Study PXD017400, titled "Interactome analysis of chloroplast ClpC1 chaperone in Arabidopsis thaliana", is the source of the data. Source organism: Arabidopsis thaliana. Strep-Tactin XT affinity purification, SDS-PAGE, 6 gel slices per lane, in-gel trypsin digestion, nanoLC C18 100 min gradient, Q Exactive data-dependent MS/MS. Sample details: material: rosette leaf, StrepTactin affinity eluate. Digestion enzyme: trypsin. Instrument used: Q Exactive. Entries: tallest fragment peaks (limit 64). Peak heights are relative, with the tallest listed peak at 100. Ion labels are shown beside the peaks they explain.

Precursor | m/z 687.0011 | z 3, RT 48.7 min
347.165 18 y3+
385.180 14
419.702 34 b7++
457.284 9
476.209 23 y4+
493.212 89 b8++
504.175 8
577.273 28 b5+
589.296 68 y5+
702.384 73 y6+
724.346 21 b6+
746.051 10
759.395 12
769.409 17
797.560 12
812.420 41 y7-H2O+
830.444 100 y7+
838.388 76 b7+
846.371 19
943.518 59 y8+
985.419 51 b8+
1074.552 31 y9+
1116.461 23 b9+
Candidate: AH(cam)PDVFNM(ox)MLQILEDGR
Confidence in the match: 35%
Alternative assignments: AHPD(cam)VFNM(ox)MLQILEDGR [20%]; (cam)-AHPDVFNM(ox)MLQILEDGR [15%]
The site of the modification is ambiguous.
Observed mass: 2057.981 Da